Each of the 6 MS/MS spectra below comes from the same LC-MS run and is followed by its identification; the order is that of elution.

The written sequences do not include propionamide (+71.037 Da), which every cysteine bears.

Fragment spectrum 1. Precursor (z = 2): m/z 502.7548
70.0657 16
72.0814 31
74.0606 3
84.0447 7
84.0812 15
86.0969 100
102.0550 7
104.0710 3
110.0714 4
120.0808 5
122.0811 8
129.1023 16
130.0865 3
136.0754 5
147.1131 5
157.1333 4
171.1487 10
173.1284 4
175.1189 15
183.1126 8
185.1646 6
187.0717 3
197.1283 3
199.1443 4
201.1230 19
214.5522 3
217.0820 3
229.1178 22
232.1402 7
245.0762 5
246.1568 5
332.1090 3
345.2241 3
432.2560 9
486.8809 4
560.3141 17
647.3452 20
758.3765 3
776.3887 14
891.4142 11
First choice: IDESGASIGR (0.99)
Chemical formula: C40H69N13O17 | Precursor mass error: +1.6 ppm | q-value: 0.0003 | Precursor neutral mass: 1003.495 Da
Annotated peaks:
y1 175.1189
y2 232.1402
y3 345.2241
y4 432.2560
y6 560.3141
y7 647.3452
y8 776.3887
y9 891.4142
b2 229.1178
y8-H2O 758.3765
a2 201.1230
ES internal 217.0820
DE internal 245.0762
DES internal 332.1090
imm E-H2O 84.0447
imm L/I 86.0969
imm E 102.0550

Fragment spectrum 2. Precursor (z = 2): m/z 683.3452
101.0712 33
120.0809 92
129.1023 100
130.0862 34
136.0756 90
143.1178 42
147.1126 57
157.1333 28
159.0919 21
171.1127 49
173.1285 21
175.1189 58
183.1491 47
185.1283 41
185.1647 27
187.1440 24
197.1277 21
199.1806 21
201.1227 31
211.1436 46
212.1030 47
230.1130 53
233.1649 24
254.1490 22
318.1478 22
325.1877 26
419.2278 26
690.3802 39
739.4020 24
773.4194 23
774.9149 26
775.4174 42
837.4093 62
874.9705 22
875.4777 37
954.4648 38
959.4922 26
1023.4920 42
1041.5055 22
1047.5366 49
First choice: GATLWM[Oxidation]TGLSGAGK (0.90)
Chemical formula: C59H96N16O19S | Precursor mass error: +0.0 ppm | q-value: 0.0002 | Precursor neutral mass: 1364.676 Da
Annotated peaks:
y1 147.1126
y5 419.2278
y8 690.3802
y9 837.4093
y10 1023.4920
b3 230.1130
y1-H2O 129.1023
y1-NH3 130.0862
y9-CH4SO 773.4194
y10-CH4SO 959.4922
b3-H2O 212.1030
b4-H2O 325.1877
a2 101.0712
imm W 159.0919

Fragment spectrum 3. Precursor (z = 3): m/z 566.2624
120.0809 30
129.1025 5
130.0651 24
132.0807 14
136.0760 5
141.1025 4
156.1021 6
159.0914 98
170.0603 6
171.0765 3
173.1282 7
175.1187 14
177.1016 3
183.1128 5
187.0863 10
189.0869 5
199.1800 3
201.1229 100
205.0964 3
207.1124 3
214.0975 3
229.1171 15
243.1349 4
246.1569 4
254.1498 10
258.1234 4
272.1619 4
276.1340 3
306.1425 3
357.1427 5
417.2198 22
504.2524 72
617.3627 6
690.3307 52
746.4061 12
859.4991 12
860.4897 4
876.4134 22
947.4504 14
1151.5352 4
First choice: DIESTGFAWWSGNAR (0.99)
Chemical formula: C76H105N21O24 | Precursor mass error: +0.7 ppm | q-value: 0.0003 | Precursor neutral mass: 1695.765 Da
Annotated peaks:
y1 175.1187
y2 246.1569
y4 417.2198
y5 504.2524
y6 690.3307
y7 876.4134
y8 947.4504
y10 1151.5352
b2 229.1171
a2 201.1229
ST-H2O internal 171.0765
GF-CO internal 177.1016
ST internal 189.0869
GF internal 205.0964
IE internal 243.1349
AW internal 258.1234
GFA internal 276.1340
TGF internal 306.1425
imm F 120.0809
imm W 159.0914

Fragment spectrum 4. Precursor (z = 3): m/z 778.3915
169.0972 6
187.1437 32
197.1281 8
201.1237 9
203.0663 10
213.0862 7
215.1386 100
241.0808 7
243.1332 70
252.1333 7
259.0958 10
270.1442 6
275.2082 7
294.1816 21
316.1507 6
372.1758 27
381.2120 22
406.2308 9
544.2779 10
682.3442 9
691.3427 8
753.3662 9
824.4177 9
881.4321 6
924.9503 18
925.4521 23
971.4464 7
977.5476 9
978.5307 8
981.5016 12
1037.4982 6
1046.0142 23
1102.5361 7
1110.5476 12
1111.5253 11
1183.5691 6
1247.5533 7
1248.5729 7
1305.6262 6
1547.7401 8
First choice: IEELSTLLAEREEEFYSFK (0.99)
Chemical formula: C106H161N23O36 | Precursor mass error: +2.2 ppm | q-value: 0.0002 | Precursor neutral mass: 2332.153 Da
Annotated peaks:
y2 294.1816
y3 381.2120
y4 544.2779
y5 691.3427
y12 1547.7401
y14(2+) 881.4321
y15(2+) 924.9503
y16(2+) 981.5016
y17(2+) 1046.0142
y18(2+) 1110.5476
b2 243.1332
b3 372.1758
y17-NH3(2+) 1037.4982
a2 215.1386
LS internal 201.1237
y15(2+)+i 925.4521

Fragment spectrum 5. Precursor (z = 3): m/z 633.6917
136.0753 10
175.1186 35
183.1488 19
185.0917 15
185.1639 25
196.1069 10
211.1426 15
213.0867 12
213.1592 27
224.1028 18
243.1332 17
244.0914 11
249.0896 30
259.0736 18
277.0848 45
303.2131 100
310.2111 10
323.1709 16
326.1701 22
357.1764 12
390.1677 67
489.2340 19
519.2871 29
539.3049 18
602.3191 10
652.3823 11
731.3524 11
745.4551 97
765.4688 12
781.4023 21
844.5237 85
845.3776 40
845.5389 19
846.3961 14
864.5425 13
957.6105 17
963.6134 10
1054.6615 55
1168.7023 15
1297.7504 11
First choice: M[Oxidation]EIVLENPLVLITDKR (0.99)
Chemical formula: C84H147N21O26S | Precursor mass error: -0.7 ppm | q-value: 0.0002 | Precursor neutral mass: 1898.053 Da
Annotated peaks:
y1 175.1186
y2 303.2131
y4 519.2871
y6 745.4551
y7 844.5237
y8 957.6105
y9 1054.6615
y10 1168.7023
y11 1297.7504
b2 277.0848
b3 390.1677
b4 489.2340
b5 602.3191
b2-CH4SO 213.0867
b2-H2O 259.0736
b3-CH4SO 326.1701
b7-CH4SO 781.4023
a2 249.0896
PL-CO internal 183.1488
IV-CO internal 185.1639
PL internal 211.1426
IV internal 213.1592
EI internal 243.1332
EN internal 244.0914
PLV internal 310.2111
LEN internal 357.1764

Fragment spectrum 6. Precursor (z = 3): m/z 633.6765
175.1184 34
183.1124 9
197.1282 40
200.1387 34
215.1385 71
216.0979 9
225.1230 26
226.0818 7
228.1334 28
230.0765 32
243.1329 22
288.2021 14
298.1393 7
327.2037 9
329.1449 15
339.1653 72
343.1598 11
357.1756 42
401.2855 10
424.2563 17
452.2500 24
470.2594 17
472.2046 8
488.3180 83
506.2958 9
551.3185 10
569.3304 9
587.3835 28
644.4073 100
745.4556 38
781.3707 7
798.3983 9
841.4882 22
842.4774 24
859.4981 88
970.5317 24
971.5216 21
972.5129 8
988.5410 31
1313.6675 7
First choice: EINLVDNLENTGVSLIR (0.99)
Chemical formula: C81H139N23O29 | Precursor mass error: -1.7 ppm | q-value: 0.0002 | Precursor neutral mass: 1898.008 Da
Annotated peaks:
y1 175.1184
y2 288.2021
y3 401.2855
y4 488.3180
y5 587.3835
y6 644.4073
y7 745.4556
y8 859.4981
y9 988.5410
y10(2+) 551.3185
b2 243.1329
b3 357.1756
b4 470.2594
b5 569.3304
b7 798.3983
y8-H2O 841.4882
y8-NH3 842.4774
y9-H2O 970.5317
y9-NH3 971.5216
y12-NH3 1313.6675
b2-H2O 225.1230
b3-H2O 339.1653
b4-H2O 452.2500
b7-NH3 781.3707
a2 215.1385
IN-CO internal 200.1387
NT internal 216.0979
IN internal 228.1334
DN internal 230.0765
NLV internal 327.2037
VDN internal 329.1449
DNL internal 343.1598
DNLE internal 472.2046

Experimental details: Viral lysates: SDS lysis, SDS-PAGE and in-gel trypsin digestion, 60 min gradient. Cells: SDS lysis, bead beating and sonication, S-Trap in-solution trypsin digestion, 120 min gradient. Nano-LC-MS/MS on Q Exactive Plus or HF, positive mode, data-dependent HCD. Conditions of this sample: method: Q Exactive HF. The enzyme used for digestion was trypsin. Fragmentation technique: HCD.